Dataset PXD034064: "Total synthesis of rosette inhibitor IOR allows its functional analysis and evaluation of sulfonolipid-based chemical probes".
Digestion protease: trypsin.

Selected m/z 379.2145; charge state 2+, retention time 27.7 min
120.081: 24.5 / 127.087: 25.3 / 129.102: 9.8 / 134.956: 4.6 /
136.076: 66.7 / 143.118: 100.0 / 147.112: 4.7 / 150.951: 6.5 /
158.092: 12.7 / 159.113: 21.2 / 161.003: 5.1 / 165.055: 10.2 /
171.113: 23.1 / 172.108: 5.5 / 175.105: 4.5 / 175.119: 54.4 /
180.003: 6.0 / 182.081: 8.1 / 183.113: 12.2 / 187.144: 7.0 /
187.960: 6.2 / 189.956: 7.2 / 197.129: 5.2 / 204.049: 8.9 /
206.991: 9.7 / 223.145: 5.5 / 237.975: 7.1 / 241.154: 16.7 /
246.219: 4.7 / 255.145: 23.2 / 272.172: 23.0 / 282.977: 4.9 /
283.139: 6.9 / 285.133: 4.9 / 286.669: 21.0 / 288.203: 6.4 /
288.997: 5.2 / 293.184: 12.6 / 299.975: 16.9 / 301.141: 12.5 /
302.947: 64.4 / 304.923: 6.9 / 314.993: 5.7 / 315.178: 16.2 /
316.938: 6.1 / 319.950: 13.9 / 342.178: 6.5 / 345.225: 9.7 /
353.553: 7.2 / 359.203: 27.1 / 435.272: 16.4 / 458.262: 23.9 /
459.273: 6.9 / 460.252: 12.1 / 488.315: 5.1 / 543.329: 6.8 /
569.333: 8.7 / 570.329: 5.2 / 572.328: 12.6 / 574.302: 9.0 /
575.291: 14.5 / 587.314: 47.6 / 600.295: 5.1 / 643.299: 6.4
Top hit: GLEVSPR (prob. 90%)
Modified residues: none; Calculated monoisotopic mass: 756.4130 Da; Precursor mass error: +1.9 ppm; Explained intensity: 33%; Backbone bonds with an ion: 4 of 6; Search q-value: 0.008; Measured neutral mass: 756.414 Da; Order not fixed by the main ion series: G1-L2, E3-V4
Fragment ions:
120.081: 24.5 (?) / 127.087: 25.3 (?) / 129.102: 9.8 (?) / 134.956: 4.6 (?) /
136.076: 66.7 (?) / 143.118: 100.0 (a(2)) / 147.112: 4.7 (?) / 150.951: 6.5 (?) /
158.092: 12.7 (y(1)-NH3) / 159.113: 21.2 (?) / 161.003: 5.1 (?) / 165.055: 10.2 (?) /
171.113: 23.1 (b(2)) / 172.108: 5.5 (?) / 175.105: 4.5 (?) / 175.119: 54.4 (y(1)) /
180.003: 6.0 (?) / 182.081: 8.1 (?) / 183.113: 12.2 (?) / 187.144: 7.0 (?) /
187.960: 6.2 (?) / 189.956: 7.2 (?) / 197.129: 5.2 (?) / 204.049: 8.9 (?) /
206.991: 9.7 (?) / 223.145: 5.5 (?) / 237.975: 7.1 (?) / 241.154: 16.7 (?) /
246.219: 4.7 (?) / 255.145: 23.2 (y(2)-NH3) / 272.172: 23.0 (y(2)) / 282.977: 4.9 (?) /
283.139: 6.9 (?) / 285.133: 4.9 (?) / 286.669: 21.0 (?) / 288.203: 6.4 (?) /
288.997: 5.2 (?) / 293.184: 12.6 (?) / 299.975: 16.9 (?) / 301.141: 12.5 (?) /
302.947: 64.4 (?) / 304.923: 6.9 (?) / 314.993: 5.7 (?) / 315.178: 16.2 (?) /
316.938: 6.1 (?) / 319.950: 13.9 (?) / 342.178: 6.5 (y(3)-NH3) / 345.225: 9.7 (?) /
353.553: 7.2 (?) / 359.203: 27.1 (y(3)) / 435.272: 16.4 (?) / 458.262: 23.9 (?) /
459.273: 6.9 (?) / 460.252: 12.1 (?) / 488.315: 5.1 (?) / 543.329: 6.8 (?) /
569.333: 8.7 (?) / 570.329: 5.2 (?) / 572.328: 12.6 (?) / 574.302: 9.0 (?) /
575.291: 14.5 (?) / 587.314: 47.6 (y(5)) / 600.295: 5.1 (?) / 643.299: 6.4 (?)